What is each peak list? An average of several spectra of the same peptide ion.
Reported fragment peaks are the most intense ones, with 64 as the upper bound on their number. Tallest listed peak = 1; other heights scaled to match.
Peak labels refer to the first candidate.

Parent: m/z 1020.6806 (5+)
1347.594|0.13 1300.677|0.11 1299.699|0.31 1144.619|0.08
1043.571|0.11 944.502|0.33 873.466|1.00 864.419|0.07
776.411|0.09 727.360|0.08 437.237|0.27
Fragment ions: y8(2+) 437.237 | y7 776.411 | y8 873.466 | y9 944.502 | y10 1043.571 | y11 1144.619 | b22-17(2+) 1347.594
Ranking: {"EYEMEVVRDKNDNC(+57.02)IIVC(+57.02)SIENFDAMGIHTGDSITVAPAQTLTDK": "60%", "something unlisted": "40%"}

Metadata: The sample was prepared from Escherichia coli. Fragmentation was carried out by HCD.